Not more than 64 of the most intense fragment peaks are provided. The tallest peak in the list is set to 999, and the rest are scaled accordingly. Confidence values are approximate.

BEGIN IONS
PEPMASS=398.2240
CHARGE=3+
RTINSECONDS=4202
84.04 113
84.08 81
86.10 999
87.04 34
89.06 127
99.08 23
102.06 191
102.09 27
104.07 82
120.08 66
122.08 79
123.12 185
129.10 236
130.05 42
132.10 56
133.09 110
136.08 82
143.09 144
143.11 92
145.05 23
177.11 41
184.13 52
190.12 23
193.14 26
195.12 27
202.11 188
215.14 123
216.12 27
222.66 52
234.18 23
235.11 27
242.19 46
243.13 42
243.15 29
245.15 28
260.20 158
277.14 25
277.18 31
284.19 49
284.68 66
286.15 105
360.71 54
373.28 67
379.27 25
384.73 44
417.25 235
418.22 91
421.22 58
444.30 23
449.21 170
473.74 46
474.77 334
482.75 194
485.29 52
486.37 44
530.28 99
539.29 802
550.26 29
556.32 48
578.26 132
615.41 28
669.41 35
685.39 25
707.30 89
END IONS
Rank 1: REYEELIKL 0.99
PTMs: none
Mass error: +0.2 ppm
Explained intensity: 37%
Protein: Nexilin (NEXN, Q0ZGT2)
Species: Homo sapiens
Observed mass: 1191.650 Da
Assigned peaks: 84.04 is immonium E-H2O, 84.08 is immonium K-NH3, 86.10 is immonium L/I, 102.06 is immonium E, 132.10 is y1, 136.08 is immonium Y, 242.19 is y2-H2O, 260.20 is y2, 286.15 is b2, 373.28 is y3, 421.22 is a3, 449.21 is b3, 486.37 is y4, 550.26 is a4, 578.26 is b4, 615.41 is y5, 707.30 is b5

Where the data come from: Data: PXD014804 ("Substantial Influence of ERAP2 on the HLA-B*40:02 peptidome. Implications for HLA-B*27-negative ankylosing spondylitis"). The sample derives from Homo sapiens. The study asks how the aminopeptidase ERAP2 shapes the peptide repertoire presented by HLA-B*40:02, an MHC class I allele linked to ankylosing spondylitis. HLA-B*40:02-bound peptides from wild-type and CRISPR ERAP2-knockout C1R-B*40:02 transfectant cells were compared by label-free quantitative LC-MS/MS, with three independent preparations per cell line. The sample: strain: HMy2.C1R transfected with HLA-B*40:02; material: B lymphoblastoid cells; extract: HLA class I-bound peptides (W6/32 immunoaffinity, acid elution). Protease digestion: not performed. Fragmentation by HCD; spectra measured on Q Exactive.